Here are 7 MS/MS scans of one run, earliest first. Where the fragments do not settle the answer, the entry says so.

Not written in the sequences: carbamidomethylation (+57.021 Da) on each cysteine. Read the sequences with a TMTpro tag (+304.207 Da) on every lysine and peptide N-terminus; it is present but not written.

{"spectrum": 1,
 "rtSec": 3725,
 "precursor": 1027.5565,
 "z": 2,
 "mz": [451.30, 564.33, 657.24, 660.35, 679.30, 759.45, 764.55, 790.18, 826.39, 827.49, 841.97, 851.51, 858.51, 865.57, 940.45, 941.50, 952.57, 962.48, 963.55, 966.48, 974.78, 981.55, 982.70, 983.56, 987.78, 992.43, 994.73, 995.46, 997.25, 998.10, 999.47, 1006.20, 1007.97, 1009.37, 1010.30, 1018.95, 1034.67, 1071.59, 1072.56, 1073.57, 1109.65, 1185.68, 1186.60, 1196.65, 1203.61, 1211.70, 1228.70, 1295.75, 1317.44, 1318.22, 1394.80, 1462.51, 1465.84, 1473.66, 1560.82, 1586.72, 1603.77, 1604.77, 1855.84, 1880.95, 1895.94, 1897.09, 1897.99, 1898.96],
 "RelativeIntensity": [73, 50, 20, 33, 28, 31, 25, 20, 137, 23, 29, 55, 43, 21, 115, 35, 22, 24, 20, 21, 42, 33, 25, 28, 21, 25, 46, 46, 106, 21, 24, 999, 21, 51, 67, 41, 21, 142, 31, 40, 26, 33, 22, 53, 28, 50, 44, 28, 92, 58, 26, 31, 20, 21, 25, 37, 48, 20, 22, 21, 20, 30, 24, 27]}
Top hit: ENYDR(cit)GYSSLLK [probable, 85%] or none of these [outside chance, 15%]
Assignments: 451.30 = y1 | 564.33 = y2 | 660.35 = y3-NH3 | 764.55 = y4 | 826.39 = b4 | 827.49 = b4 iso1 | 851.51 = y5 | 966.48 = b5-NH3 | 983.56 = b5 | 1071.59 = y7 | 1072.56 = y7 iso1 | 1185.68 = b7-H2O | 1203.61 = b7 | 1211.70 = y8-NH3 | 1228.70 = y8 | 1473.66 = b10-NH3 | 1586.72 = b11-NH3

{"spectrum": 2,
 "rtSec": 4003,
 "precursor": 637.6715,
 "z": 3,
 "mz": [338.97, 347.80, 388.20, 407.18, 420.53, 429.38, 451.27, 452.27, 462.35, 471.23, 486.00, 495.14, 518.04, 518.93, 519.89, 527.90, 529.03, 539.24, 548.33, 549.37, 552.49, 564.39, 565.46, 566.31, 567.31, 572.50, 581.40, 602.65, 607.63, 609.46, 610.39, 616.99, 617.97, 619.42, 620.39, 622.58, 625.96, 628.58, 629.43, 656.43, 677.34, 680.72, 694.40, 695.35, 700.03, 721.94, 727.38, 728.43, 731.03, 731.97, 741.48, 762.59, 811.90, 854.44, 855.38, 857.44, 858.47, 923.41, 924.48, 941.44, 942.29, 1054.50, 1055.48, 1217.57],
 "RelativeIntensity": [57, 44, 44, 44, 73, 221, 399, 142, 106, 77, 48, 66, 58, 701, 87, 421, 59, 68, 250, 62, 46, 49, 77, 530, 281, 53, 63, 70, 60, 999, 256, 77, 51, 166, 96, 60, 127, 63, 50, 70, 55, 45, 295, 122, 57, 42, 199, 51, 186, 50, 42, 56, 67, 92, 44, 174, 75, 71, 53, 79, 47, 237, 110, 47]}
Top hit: N(deam)SAFESLYQDK [probable, 95%]
Assignments: 429.38 = y4++ | 451.27 = y1 | 452.27 = y1 iso1 | 462.35 = b6-H2O++ | 471.23 = b6++ | 486.00 = y5++ | 518.93 = b7-H2O++ | 527.90 = b7++ | 548.33 = y2-H2O | 566.31 = y2 | 609.46 = b8++ | 677.34 = y3-NH3 | 694.40 = y3 | 695.35 = y3 iso1 | 731.03 = b10++ | 854.44 = b5 | 855.38 = b5 iso1 | 857.44 = y4 | 858.47 = y4 iso1 | 923.41 = b6-H2O | 924.48 = b6-H2O iso1 | 941.44 = b6 | 942.29 = b6 iso1 | 1054.50 = b7 | 1055.48 = b7 iso1 | 1217.57 = b8

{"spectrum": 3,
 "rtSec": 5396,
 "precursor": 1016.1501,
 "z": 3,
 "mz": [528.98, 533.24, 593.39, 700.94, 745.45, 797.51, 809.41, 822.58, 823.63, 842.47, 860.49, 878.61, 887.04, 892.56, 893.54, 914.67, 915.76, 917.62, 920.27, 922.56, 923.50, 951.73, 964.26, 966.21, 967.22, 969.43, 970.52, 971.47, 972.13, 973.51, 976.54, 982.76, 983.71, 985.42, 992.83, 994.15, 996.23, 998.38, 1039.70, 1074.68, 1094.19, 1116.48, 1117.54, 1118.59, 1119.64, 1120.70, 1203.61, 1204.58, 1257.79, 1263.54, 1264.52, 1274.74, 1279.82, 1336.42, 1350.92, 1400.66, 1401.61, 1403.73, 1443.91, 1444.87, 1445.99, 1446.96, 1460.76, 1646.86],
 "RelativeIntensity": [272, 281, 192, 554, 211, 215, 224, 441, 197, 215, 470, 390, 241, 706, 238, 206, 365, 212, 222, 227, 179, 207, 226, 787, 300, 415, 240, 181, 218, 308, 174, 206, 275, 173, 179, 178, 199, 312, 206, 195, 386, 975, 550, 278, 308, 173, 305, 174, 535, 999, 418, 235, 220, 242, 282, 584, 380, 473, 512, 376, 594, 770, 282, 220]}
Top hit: ALGAQDLTEAEGWHFFCFQ(deam)GEATR [secure, 98%]
Assignments: 533.24 = y5 | 700.94 = y11++ | 745.45 = b5 | 809.41 = y7 | 822.58 = y13++ | 842.47 = b6-H2O | 860.49 = b6 | 887.04 = y14++ | 892.56 = b14++ | 922.56 = y15++ | 966.21 = b15++ | 969.43 = y8 | 970.52 = y8 iso1 | 973.51 = b7 | 1039.70 = b16++ | 1074.68 = b8 | 1094.19 = y18++ | 1116.48 = y9 | 1117.54 = y9 iso1 | 1119.64 = b17++ | 1203.61 = b9 | 1204.58 = b9 iso1 | 1257.79 = b19++ | 1263.54 = y10 | 1264.52 = y10 iso1 | 1274.74 = b10 | 1279.82 = y22++ | 1336.42 = y23++ | 1350.92 = b21++ | 1400.66 = y11 | 1401.61 = y11 iso1 | 1403.73 = b11 | 1460.76 = b12 | 1646.86 = b13

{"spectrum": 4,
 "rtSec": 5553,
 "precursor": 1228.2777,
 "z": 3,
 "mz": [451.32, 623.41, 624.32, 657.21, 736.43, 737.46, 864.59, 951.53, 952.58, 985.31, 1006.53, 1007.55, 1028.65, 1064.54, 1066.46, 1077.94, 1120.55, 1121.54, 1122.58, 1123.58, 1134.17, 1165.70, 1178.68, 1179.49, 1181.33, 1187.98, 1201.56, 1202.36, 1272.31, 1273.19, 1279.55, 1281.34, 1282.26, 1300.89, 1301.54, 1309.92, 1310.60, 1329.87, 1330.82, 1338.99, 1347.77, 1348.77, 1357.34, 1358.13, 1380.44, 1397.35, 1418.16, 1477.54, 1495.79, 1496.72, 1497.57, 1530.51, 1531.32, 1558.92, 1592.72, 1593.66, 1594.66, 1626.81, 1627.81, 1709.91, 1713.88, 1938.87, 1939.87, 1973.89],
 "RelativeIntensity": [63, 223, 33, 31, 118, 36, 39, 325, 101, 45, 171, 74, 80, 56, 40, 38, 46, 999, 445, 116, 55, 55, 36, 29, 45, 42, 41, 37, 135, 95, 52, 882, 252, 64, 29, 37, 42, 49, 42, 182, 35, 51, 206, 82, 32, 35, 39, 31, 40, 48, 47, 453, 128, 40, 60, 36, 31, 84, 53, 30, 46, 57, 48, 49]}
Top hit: YFDLYDPPPDVSCVDVDTNTISQIGDK at M+1 [secure, 99%]
Assignments: 451.32 = y1 | 623.41 = y3 | 624.32 = y3 iso1 | 736.43 = y4 | 737.46 = y4 iso1 | 864.59 = y5 | 951.53 = y6 | 952.58 = y6 iso1 | 1006.53 = b5 | 1007.55 = b5 iso1 | 1028.65 = y16++ | 1064.54 = y7 | 1077.94 = y17++ | 1121.54 = b6 | 1122.58 = b6 iso1 | 1165.70 = y8 | 1272.31 = y21-H2O++ | 1281.34 = y21++ | 1338.99 = y22++ | 1357.34 = b21-H2O++ | 1495.79 = y11 | 1530.51 = b24++ | 1558.92 = b25++ | 1626.81 = b11 | 1627.81 = b11 iso1 | 1709.91 = y13 | 1713.88 = b12

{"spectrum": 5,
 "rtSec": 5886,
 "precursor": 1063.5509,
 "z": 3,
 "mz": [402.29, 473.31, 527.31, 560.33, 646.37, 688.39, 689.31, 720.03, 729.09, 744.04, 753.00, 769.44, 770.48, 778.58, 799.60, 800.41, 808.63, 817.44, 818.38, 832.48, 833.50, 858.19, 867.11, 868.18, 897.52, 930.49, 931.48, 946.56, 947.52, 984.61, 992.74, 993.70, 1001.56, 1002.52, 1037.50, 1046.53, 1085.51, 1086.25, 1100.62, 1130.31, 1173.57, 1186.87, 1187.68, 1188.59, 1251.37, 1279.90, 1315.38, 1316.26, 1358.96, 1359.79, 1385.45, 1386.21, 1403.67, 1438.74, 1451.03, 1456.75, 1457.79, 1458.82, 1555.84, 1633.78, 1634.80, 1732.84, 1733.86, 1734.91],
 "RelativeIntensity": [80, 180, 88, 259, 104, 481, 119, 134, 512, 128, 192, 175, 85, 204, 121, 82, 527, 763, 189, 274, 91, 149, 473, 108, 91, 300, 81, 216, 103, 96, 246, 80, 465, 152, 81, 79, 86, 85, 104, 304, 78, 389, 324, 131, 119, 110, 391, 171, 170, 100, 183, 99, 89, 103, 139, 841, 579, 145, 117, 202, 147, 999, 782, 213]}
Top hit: LDLWNLNN(deam)DTEVPTASVAIEGASALNR [favoured, 70%] or LDLWNLN(deam)NDTEVPTASVAIEGASALNR [outside chance, 20%] or LDLWN(deam)LNNDTEVPTASVAIEGASALNR [outside chance, 5%]
The peaks do not settle the modification site.
Assignments for the leading candidate: 402.29 = y3 | 473.31 = y4 | 560.33 = y5 | 646.37 = b3 | 688.39 = y7 | 689.31 = y7 iso1 | 720.03 = y15-H2O++ | 729.09 = y15++ | 753.00 = b10++ | 769.44 = y16-H2O++ | 778.58 = y16++ | 817.44 = y8 | 818.38 = y8 iso1 | 832.48 = b4 | 833.50 = b4 iso1 | 867.11 = b12++ | 930.49 = y9 | 931.48 = y9 iso1 | 946.56 = b5 | 947.52 = b5 iso1 | 984.61 = y10-NH3 | 992.74 = b15-H2O++ | 1001.56 = y10 | 1002.52 = y10 iso1 | 1100.62 = y11 | 1130.31 = b18++ | 1173.57 = b7 | 1186.87 = b19++ | 1187.68 = y12 | 1188.59 = y12 iso1 | 1251.37 = b20++ | 1279.90 = b21++ | 1315.38 = b22++ | 1358.96 = b23++ | 1403.67 = b9 | 1438.74 = y15-H2O | 1451.03 = b25++ | 1456.75 = y15 | 1457.79 = y15 iso1 | 1555.84 = y16 | 1633.78 = b11 | 1634.80 = b11 iso1 | 1732.84 = b12 | 1733.86 = b12 iso1

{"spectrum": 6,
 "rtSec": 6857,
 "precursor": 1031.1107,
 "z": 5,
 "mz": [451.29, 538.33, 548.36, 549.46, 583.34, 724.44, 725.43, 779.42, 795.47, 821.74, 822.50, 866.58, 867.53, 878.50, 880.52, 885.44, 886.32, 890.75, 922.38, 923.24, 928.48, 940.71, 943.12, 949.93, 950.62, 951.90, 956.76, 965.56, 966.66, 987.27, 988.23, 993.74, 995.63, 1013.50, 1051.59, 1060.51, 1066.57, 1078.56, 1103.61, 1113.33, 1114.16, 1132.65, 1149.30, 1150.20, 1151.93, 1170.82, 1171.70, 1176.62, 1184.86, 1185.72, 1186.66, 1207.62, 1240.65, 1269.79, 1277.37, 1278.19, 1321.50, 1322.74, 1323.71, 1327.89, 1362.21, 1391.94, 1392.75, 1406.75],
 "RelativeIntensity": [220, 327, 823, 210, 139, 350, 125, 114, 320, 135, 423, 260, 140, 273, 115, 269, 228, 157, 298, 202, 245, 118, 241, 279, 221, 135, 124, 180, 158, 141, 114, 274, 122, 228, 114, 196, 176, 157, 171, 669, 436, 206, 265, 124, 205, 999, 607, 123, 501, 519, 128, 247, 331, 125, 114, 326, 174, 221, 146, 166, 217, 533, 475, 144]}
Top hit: ITVEEALAHPYLEQYYDPTDEPVAEEPFTFAM(ox)ELDDLPK at M+1 [probable, 85%] or none of these [outside chance, 15%]
Assignments: 451.29 = y1 | 548.36 = y2 | 549.46 = y2 iso1 | 821.74 = b12++ | 949.93 = b14++ | 1051.59 = y15++ | 1060.51 = b7 | 1113.33 = b16++ | 1170.82 = b17++ | 1269.79 = b19++ | 1391.94 = b21++

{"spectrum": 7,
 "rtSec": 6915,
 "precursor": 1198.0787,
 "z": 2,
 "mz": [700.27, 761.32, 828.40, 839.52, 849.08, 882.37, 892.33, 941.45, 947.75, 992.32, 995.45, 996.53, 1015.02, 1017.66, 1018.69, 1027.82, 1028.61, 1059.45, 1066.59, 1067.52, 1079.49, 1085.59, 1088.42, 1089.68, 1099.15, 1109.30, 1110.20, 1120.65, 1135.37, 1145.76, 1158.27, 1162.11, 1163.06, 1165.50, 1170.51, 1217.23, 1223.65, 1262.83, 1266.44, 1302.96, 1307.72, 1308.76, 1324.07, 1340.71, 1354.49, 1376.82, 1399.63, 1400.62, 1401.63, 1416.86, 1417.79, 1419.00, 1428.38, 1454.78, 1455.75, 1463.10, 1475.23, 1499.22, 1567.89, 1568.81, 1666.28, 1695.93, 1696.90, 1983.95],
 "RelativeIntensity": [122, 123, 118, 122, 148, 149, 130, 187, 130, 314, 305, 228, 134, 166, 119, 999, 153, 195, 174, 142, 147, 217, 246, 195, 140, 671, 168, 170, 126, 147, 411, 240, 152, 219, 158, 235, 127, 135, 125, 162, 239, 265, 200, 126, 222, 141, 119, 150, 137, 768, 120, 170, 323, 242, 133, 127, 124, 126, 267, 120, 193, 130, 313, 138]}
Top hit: SEEMTLAQLFLQSEAAYC [probable, 90%]
Assignments: 700.27 = y6 | 828.40 = y7 | 882.37 = b5 | 941.45 = y8 | 995.45 = b6 | 996.53 = b6 iso1 | 1066.59 = b7 | 1067.52 = b7 iso1 | 1088.42 = y9 | 1307.72 = b9 | 1400.62 = y12 | 1401.63 = y12 iso1 | 1454.78 = b10 | 1455.75 = b10 iso1 | 1567.89 = b11 | 1568.81 = b11 iso1 | 1695.93 = b12

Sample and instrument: The sample was taken from Homo sapiens. Sample details: material: retina (macular punch inferior to fovea); mixed in multiplex: post-mortem interval 12 h and 18 h, 7 donors; fraction: high pH fraction 26% acetonitrile. The protein sample was treated with trypsin for digestion. The instrument in this experiment was Orbitrap Eclipse; ions were fragmented by CID. Fragment masses are of low resolution, good to about 0.5 m/z.